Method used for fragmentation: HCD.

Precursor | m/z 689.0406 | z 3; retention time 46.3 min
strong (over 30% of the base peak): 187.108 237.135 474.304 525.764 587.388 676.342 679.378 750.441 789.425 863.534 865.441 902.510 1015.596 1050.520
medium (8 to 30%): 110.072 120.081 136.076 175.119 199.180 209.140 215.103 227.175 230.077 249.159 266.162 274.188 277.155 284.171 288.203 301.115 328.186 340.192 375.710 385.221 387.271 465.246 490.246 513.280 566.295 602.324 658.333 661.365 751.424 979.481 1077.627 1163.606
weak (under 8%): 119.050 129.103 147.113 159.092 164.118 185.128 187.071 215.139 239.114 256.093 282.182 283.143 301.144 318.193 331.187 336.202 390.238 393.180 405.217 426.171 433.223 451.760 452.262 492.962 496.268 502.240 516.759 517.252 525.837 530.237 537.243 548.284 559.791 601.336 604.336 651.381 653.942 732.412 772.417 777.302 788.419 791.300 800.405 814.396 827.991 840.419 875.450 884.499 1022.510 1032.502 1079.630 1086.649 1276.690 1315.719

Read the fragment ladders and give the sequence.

For the precursor at m/z 689.0406 in charge state 3+, the neutral mass is 2064.100 Da.

For the y series, read from the C-terminus and start from water plus a proton (19.018):
y1 147.113: +128.095 = K
y2 284.171: +137.058 = H
y3 385.221: +101.050 = T
y4 513.280: +128.059 = Q
y5 676.342: +163.062 = Y
y6 789.425: +113.083 = L/I
y7 902.510: +113.085 = L/I
y8 1015.596: +113.086 = L/I
Whole peptide (MH+) minus the last y ion: 1049.51 = unidentified residues

b ions read from the N-terminal end; the starting point is a proton (1.007):
b2 237.135: +236.128 = a gap that fits H + V (order open)
b3 336.202: +99.067 = V
b4 465.246: +129.044 = E
b5 566.295: +101.049 = T
b6 679.378: +113.083 = L/I
b(n) 865.441: +186.063 = a gap that fits W, or A + D, or E + G (order open)
b(n) 979.481: +114.040 = N
b(n) 1050.520: +71.039 = A
b(n) 1163.606: +113.086 = L/I
b(n) 1276.690: +113.084 = L/I

These singly charged ions give only part of the sequence: [236.128]VETL[186.063]NALLLYQTHK. Each L may be isoleucine.

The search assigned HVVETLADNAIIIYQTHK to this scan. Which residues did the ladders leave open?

The gap of 236.128 is HV, calculated 236.127.
The gap of 186.063 is AD, calculated 186.064.
Calculated mass 2064.100 Da; observed 2064.100 Da.

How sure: 0.99
Peak labels:
147.113 → y1
284.171 → y2
385.221 → y3
513.280 → y4
676.342 → y5
789.425 → y6
902.510 → y7
451.760 → y7^2+
1015.596 → y8
237.135 → b2
336.202 → b3
465.246 → b4
566.295 → b5
679.378 → b6
340.192 → b6^2+
375.710 → b7^2+
865.441 → b8
433.223 → b8^2+
979.481 → b9
490.246 → b9^2+
1050.520 → b10
525.764 → b10^2+
1163.606 → b11
1276.690 → b12
129.103 → y1-H2O
266.162 → y2-H2O
658.333 → y5-H2O
884.499 → y7-H2O
318.193 → b3-H2O
548.284 → b5-H2O
661.365 → b6-H2O
331.187 → b6-H2O^2+
1032.502 → b10-H2O
516.759 → b10-H2O^2+
517.252 → b10-NH3^2+
209.140 → a2
651.381 → a6
185.128 → int(LA)
187.071 → int(AD)
199.180 → int(II-CO)
215.139 → int(TL)
227.175 → int(II)
230.077 → int(DN)
239.114 → int(TH)
249.159 → int(IY-CO)
277.155 → int(IY)
301.115 → int(ADN)
328.186 → int(VVE)
390.238 → int(IIY)
393.180 → int(YQT)
405.217 → int(IYQ)
530.237 → int(YQTH)
110.072 → immonium H
136.076 → immonium Y